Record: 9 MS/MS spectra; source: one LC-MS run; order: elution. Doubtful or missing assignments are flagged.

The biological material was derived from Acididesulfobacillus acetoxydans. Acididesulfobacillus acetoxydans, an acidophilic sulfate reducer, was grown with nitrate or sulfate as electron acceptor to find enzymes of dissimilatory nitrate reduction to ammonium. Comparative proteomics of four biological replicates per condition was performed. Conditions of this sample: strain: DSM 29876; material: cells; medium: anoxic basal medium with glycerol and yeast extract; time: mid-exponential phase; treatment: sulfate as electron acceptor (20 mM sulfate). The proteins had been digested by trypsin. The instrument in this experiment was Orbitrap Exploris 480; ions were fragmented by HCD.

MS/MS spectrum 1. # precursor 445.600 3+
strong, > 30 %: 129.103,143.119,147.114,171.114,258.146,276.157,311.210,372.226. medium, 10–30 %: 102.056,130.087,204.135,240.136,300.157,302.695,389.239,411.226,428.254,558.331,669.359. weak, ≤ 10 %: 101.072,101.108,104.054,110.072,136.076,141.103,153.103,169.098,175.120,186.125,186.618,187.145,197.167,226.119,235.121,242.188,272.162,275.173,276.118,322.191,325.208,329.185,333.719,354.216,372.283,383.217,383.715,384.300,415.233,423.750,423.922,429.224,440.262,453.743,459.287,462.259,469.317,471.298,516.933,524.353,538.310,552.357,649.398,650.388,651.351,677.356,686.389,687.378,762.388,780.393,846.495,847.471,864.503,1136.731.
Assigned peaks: 147.114: y1; 204.135: y2; 275.173: y3; 372.226: y4; 186.618: y4^2+; 471.298: y5; 558.331: y6; 686.389: y7; 462.259: y10^2+; 242.188: b2; 469.317: b5; 552.357: b6; 649.398: b7; 325.208: b7^2+; 389.239: b8^2+; 864.503: b9; 129.103: y1-H2O; 130.087: y1-NH3; 186.125: y2-H2O; 258.146: y3-NH3; 354.216: y4-H2O; 669.359: y7-NH3; 383.217: y8-H2O^2+; 383.715: y8-NH3^2+; 453.743: y10-NH3^2+; 538.310: y12-H2O^2+; 141.103: b3-H2O^2+; 846.495: b9-H2O; 847.471: b9-NH3; 423.750: b9-H2O^2+; 101.108: a1; 143.119: int IG-CO; 169.098: int PA; 171.114: int IG; 226.119: int PQ; 101.072: Q immonium
Candidate sequences:
1. KIGIGT[Dehydrated]PQSVPAGK, moderate

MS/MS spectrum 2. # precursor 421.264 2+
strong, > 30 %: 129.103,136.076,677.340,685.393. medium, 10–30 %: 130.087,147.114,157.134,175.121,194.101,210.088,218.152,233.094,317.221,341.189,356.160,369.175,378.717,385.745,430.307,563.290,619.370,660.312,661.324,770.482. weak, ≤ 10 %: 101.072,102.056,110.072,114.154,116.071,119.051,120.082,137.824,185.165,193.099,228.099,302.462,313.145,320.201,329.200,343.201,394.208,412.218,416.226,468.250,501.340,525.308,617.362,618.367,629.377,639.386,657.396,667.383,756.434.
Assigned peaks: 147.114: y1; 218.152: y2; 317.221: y3; 430.307: y4; 501.340: y5; 657.396: y7; 329.200: y7^2+; 770.482: y8; 385.745: y8^2+; 341.189: b4; 412.218: b5; 525.308: b6; 129.103: y1-H2O; 130.087: y1-NH3; 639.386: y7-H2O; 320.201: y7-H2O^2+; 394.208: b5-H2O; 157.134: a2; 210.088: int S[Dehydrated]SA-H2O; 228.099: int S[Dehydrated]SA
Candidate sequences:
1. ALS[Dehydrated]SAIVAK, weak
2. ALSS[Dehydrated]AIVAK, weak
Positional isomers that this scan does not fully resolve.
Taxon: Acididesulfobacillus acetoxydans

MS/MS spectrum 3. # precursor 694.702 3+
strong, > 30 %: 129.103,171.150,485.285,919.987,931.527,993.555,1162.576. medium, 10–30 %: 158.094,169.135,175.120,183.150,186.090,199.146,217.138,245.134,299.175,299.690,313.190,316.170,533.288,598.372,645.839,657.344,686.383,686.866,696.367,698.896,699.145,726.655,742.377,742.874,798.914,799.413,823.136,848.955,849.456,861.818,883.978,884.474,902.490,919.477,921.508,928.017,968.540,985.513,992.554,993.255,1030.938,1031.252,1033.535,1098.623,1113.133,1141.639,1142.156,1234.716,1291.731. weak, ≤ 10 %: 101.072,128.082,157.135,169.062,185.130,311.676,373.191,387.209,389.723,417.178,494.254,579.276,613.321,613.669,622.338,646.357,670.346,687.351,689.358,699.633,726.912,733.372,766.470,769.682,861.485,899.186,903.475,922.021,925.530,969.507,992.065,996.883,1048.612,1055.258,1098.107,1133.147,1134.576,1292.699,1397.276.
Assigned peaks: 175.120: y1; 485.285: y4; 622.338: y5; 311.676: y5^2+; 389.723: y7^2+; 742.377: y13^2+; 798.914: y14^2+; 883.978: y16^2+; 919.477: y17^2+; 245.134: b2; 316.170: b3; 387.209: b4; 799.413: b15^2+; 158.094: y1-NH3; 733.372: y13-H2O^2+; 217.138: a2; 742.874: y13^2+ isotope; 884.474: y16^2+ isotope
Candidate sequences:
1. IMAAVLPEKDVDGVHPVNR with a sodium ion in place of a proton (+21.982 Da); the site is not settled, strong
Taxon: Acididesulfobacillus acetoxydans

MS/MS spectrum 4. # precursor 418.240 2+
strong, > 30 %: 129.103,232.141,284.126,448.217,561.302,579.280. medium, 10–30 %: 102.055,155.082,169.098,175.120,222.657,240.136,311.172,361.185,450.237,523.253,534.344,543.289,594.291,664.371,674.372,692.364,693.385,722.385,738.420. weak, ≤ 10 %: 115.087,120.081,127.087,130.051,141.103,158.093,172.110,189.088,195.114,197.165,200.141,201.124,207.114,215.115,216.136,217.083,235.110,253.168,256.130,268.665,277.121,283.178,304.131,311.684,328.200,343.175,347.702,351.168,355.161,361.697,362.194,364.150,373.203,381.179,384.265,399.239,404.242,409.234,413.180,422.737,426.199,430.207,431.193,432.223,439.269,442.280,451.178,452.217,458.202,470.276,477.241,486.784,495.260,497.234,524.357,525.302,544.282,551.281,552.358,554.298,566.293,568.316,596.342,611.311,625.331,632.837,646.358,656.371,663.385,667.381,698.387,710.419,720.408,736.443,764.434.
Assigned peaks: -
Candidate sequences: unknown

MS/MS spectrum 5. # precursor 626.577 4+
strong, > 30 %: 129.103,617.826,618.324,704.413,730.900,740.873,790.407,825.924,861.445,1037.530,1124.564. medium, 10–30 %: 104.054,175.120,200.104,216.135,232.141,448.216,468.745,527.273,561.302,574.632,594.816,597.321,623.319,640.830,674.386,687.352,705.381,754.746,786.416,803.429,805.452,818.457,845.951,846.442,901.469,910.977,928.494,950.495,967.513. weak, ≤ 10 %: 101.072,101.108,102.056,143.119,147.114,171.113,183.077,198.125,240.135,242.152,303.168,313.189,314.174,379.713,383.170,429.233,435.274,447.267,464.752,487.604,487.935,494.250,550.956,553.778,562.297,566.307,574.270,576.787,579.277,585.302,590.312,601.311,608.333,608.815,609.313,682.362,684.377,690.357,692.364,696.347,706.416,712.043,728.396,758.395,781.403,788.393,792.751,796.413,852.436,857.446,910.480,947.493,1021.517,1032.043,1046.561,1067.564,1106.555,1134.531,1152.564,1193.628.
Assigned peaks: 175.120: y1; 232.141: y2; 447.267: y4; 562.297: y5; 690.357: y7; 818.457: y8; 947.493: y9; 1046.561: y10; 1193.628: y11; 597.321: y11^2+; 682.362: y13^2+; 730.900: y14^2+; 487.604: y14^3+; 845.951: y16^2+; 910.480: y17^2+; 1032.043: y20^2+; 1067.564: y21^2+; 712.043: y21^3+; 608.815: y24^4+; 200.104: b2; 313.189: b3; 585.302: b7; 684.377: b8; 601.311: y6-H2O; 786.416: y15-H2O^2+; 901.469: y17-H2O^2+; 183.077: b2-NH3; 101.072: Q immonium; 101.108: K immonium; 102.056: E immonium; 487.935: y14^3+ isotope
Candidate sequences:
1. AQLGASGVQ[Deamidated]TEPGIFVEKAGDKSGR, moderate
2. AQLGASGVQTEPGIFVEKAGDKSGR at M+1, very weak
Deamidation and a 13C precursor both add about 1 Da.
Taxon: Acididesulfobacillus acetoxydans

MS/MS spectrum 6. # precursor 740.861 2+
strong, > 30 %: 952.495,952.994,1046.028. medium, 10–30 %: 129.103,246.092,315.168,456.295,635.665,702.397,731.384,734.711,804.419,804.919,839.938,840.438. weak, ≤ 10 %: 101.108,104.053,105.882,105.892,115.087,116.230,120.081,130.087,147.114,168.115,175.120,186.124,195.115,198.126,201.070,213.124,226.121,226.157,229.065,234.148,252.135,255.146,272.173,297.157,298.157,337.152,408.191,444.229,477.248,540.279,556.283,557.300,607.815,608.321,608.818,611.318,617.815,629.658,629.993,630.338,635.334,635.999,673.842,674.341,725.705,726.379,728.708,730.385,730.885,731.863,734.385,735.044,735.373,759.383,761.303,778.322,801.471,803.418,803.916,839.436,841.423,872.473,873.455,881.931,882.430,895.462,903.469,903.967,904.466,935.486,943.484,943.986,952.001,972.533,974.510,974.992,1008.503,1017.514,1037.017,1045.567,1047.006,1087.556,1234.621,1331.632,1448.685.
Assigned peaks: 147.114: y1; 234.148: y2; 477.248: y4; 702.397: y6; 801.471: y7; 972.533: y9; 1087.556: y10; 1234.621: y11; 617.815: y11^2+; 246.092: b2; 778.322: b7; 129.103: y1-H2O; 130.087: y1-NH3; 608.818: y11-H2O^2+; 1331.632: y12-NH3; 229.065: b2-NH3; 761.303: b7-NH3; 101.108: K immonium; 104.053: M immonium; 120.081: F immonium
Candidate sequences:
1. MNFDGNVPKGWSK at M+1, strong
Calculated mass: 1478.6976 Da | Backbone bonds with an ion: 8 of 12 | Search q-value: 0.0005 | Taxon: Acididesulfobacillus acetoxydans

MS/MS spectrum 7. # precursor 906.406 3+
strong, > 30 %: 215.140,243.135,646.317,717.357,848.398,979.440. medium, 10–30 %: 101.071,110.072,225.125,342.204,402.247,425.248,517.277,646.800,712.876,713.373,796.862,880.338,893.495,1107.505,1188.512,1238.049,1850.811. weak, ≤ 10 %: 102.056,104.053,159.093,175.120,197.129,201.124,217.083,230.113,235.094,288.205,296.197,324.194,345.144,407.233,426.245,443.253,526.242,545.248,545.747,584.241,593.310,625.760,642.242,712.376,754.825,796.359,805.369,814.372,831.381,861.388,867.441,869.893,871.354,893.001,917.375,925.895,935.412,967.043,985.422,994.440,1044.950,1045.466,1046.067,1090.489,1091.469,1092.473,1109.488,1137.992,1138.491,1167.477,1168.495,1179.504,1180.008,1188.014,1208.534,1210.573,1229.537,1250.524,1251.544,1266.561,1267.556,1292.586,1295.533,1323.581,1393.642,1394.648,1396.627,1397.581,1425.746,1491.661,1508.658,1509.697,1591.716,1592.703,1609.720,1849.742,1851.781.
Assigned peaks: 175.120: y1; 288.205: y2; 402.247: y3; 517.277: y4; 646.317: y5; 717.357: y6; 848.398: y7; 979.440: y8; 1107.505: y9; 1208.534: y10; 1323.581: y11; 925.895: y16^2+; 1044.950: y18^2+; 1137.992: y19^2+; 1188.512: y20^2+; 1238.049: y21^2+; 243.135: b2; 342.204: b3; 443.253: b4; 867.441: b7; 1394.648: b12; 869.893: b15^2+; 935.412: b16^2+; 831.381: y7-NH3; 1090.489: y9-NH3; 545.248: y9-H2O^2+; 545.747: y9-NH3^2+; 917.375: y16-NH3^2+; 985.422: y17-H2O^2+; 1179.504: y20-H2O^2+; 1180.008: y20-NH3^2+; 1229.537: y21-NH3^2+; 225.125: b2-H2O; 324.194: b3-H2O; 425.248: b4-H2O; 712.376: b6-H2O; 1491.661: b13-H2O; 1592.703: b14-H2O; 796.862: b14-H2O^2+; 861.388: b15-NH3^2+; 1851.781: b16-H2O; 1092.473: b19-NH3^2+; 102.056: a1; 215.140: a2; 201.124: int VT; 217.083: int DT; 230.113: int TQ; 345.144: int DTQ; 526.242: int TWTH; 101.071: Q immonium; 104.053: M immonium; 110.072: H immonium; 159.093: W immonium; 1138.491: y19^2+ isotope
Candidate sequences:
1. ELVTWTHPAN[Deamidated]DEDTQMMAEDNLR, strong
Calculated mass: 2716.1745 Da | Backbone bonds with an ion: 16 of 22 | Taxon: Acididesulfobacillus acetoxydans

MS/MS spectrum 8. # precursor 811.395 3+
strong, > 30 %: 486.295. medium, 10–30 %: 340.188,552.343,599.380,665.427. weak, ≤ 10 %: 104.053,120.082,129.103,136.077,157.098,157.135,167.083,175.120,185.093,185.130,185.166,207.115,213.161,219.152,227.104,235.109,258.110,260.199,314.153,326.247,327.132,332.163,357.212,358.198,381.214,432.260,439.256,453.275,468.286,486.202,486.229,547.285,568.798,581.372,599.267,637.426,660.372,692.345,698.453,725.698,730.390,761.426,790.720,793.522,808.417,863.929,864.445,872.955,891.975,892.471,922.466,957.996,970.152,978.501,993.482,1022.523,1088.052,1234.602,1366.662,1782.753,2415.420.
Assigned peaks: 175.120: y1; 1366.662: y11; 922.466: y15^2+; 957.996: y16^2+; 1022.523: y17^2+; 1088.052: y18^2+; 258.110: b3; 863.929: y14-H2O^2+; 104.053: M immonium; 136.077: Y immonium
Candidate sequences:
1. AGEMEAVQHLEEVYEN[Deamidated]KGEIR, very weak
2. AGEMEAVQ[Deamidated]HLEEVYENKGEIR, very weak
3. AGEMEAVQHLEEVYENKGEIR at M+1, very weak

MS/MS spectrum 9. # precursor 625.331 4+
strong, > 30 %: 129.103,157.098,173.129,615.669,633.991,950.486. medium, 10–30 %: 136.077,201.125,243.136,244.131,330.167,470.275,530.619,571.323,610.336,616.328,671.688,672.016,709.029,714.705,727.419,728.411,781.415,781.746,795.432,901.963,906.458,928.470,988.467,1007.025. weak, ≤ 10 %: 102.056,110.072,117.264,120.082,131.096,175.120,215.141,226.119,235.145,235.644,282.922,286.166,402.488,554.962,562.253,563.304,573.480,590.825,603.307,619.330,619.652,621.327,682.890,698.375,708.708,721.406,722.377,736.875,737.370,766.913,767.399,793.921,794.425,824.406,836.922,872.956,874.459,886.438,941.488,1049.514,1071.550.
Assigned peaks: 175.120: y1; 470.275: y4; 235.644: y4^2+; 571.323: y5; 286.166: y5^2+; 727.419: y7; 590.825: y12^2+; 901.963: y18^2+; 950.486: y19^2+; 1007.025: y20^2+; 1071.550: y21^2+; 157.098: b2; 244.131: b3; 941.488: y19-H2O^2+; 226.119: b3-H2O; 129.103: a2; 330.167: int SLE; 102.056: E immonium
Candidate sequences:
1. GVSLELPTDVVVAPGLGEGVTPTPR plus a calcium ion in place of two protons (+37.947 Da), site not determined, weak